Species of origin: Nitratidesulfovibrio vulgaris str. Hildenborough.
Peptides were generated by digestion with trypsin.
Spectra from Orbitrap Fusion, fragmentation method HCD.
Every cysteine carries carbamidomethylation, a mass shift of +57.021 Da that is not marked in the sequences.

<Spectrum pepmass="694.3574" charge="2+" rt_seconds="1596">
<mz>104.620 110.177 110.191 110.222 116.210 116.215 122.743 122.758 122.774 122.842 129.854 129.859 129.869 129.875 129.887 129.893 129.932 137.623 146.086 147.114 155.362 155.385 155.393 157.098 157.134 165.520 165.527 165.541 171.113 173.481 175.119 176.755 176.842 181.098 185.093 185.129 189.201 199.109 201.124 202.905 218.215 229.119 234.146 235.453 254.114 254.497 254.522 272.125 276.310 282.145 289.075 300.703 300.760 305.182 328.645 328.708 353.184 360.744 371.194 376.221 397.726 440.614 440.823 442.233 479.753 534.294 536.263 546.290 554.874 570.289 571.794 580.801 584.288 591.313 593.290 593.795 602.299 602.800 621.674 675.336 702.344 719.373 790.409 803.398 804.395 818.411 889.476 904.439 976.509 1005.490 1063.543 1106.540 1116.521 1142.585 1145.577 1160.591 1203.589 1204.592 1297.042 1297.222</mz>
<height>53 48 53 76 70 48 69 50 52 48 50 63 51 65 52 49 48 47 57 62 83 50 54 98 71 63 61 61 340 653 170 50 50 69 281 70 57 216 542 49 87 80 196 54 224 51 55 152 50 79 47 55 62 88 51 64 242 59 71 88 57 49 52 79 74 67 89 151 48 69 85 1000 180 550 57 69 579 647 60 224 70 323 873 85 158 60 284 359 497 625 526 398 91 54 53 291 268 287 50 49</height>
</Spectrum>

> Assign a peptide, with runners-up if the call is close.
LAPTTTQEELER
ID confidence: very high

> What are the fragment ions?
{"y1": 175.119, "y4": 546.290, "y5": 675.336, "y6": 803.398, "y7": 904.439, "y8": 1005.490, "y9": 1106.540, "y10": 1203.589, "y10 2+": 602.299, "b2": 185.129, "y10-H2O 2+": 593.290, "a2": 157.134, "y10-H2O 2+ iso1": 593.795, "y10 2+ iso1": 602.800, "y10 iso1": 1204.592}
Further peaks fit a co-eluting peptide: DIPSSVAQGSAAASK (2+, m/z 694.86): y1 147.114, b2 229.119, y2 234.146, y3 305.182, y4 376.221, y6 534.294, y7 591.313, y8 719.373, y9 790.409, y10 889.476, y11 976.509, y12 1063.543, y13 1160.591